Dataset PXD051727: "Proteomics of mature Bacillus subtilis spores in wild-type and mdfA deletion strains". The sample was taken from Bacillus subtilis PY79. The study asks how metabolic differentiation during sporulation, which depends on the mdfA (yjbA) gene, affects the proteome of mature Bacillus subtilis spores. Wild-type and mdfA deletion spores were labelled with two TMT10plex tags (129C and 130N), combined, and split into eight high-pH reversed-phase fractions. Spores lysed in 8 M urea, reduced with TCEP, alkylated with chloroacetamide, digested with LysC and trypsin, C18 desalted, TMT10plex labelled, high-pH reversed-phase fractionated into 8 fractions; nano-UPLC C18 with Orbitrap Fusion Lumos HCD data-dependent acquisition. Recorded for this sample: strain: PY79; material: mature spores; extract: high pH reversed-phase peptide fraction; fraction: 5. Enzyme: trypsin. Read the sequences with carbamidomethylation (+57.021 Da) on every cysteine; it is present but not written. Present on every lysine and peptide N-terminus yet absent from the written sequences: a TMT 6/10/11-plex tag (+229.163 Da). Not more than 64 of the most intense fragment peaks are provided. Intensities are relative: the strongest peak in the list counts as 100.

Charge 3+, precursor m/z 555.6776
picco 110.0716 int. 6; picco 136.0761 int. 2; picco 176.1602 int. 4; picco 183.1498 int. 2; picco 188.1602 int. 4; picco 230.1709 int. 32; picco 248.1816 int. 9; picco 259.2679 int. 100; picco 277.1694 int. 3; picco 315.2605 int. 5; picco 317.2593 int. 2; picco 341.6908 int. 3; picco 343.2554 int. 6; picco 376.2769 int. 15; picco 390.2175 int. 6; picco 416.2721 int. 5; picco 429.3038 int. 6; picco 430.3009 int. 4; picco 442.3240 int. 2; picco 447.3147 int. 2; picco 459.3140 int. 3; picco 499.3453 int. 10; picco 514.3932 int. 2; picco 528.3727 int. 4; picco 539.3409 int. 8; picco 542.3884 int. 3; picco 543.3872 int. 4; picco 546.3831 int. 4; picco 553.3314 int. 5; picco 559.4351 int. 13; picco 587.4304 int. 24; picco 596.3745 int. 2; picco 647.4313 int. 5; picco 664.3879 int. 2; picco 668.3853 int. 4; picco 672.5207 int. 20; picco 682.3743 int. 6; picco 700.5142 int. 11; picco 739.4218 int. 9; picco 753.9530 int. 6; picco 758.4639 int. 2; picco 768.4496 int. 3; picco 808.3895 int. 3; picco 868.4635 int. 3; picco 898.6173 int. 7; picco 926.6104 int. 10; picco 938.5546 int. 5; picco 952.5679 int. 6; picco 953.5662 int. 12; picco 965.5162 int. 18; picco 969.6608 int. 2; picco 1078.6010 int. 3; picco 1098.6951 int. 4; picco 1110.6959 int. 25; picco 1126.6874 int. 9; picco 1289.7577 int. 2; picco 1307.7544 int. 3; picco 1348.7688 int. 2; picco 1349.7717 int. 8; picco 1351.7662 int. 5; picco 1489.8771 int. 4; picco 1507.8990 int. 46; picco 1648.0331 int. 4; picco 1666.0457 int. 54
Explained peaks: {"376.2769": "y1 +K", "539.3409": "y2 +Y", "668.3853": "y3 +E", "739.4218": "y4 +A", "868.4635": "y5 +E", "965.5162": "y6 +P", "1078.6010": "y7 +I", "587.4304": "b1 +K", "700.5142": "b2 +I", "926.6104": "b4 +PE", "1126.6874": "b6 +AE", "1289.7577": "b7 +Y", "559.4351": "a1", "672.5207": "a2", "898.6173": "a4", "1098.6951": "a6", "136.0761": "immonium Y", "230.1709": "cleaved tag"}
Possible peptides:
  KIPEAEYK, high
PTMs: only the fixed ones
Chemical formula: C69[13C]12H132N13[15N]3O20
Theoretical neutral mass: 1664.0117 Da
Mass error: -0.5 ppm
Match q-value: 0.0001
Protein match: Carboxypeptidase 1 (ypwA, P50848)
Species: Bacillus subtilis
Neutral mass: 1664.011 Da
Residues whose order the peaks leave open: none
Probable co-eluting peptide: SVHEPLQTGIK (3+, m/z 556.33): b2 416.2721, y3 546.3831, b3 553.3314, y4 647.4313, b4 682.3743